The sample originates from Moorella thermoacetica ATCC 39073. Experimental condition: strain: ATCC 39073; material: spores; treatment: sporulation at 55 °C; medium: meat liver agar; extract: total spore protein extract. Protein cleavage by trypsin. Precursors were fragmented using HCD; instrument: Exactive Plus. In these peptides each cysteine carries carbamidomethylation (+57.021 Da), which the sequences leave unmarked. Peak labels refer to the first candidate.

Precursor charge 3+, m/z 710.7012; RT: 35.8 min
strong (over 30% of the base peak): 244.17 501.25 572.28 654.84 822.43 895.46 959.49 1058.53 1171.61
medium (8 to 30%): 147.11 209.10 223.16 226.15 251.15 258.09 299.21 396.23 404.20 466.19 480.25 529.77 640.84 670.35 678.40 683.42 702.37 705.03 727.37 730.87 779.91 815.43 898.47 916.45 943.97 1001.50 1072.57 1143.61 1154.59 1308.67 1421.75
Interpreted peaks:
147.11,y1+
209.10,int(HA)
223.16,int(IH-CO)
226.15,y2-H2O+
244.17,y2+
251.15,int(IH)
258.09,int(PC)
299.21,b3+
396.23,b4-NH3+
404.20,y3+
466.19,int(HAPC)
480.25,y8++
501.25,y4+
529.77,b10++
572.28,y5+
654.84,b12++
670.35,b6+
702.37,y12++
705.03,p-NH3+++
727.37,b7+
730.87,y13++
779.91,b14++
815.43,b15++
822.43,y7+
895.46,b9+
916.45,y16++
943.97,b17++
959.49,y8+
1001.50,y18++
1058.53,b10+
1072.57,y9+
1143.61,a11+
1154.59,b11-NH3+
1171.61,b11+
1308.67,b12+
1421.75,b13+
Candidates:
* KGLNQEGPAYIHIHAPCPK (99%)
Precursor error: -1.1 ppm
Backbone bonds with an ion: 14 of 18
Organism: Moorella thermoacetica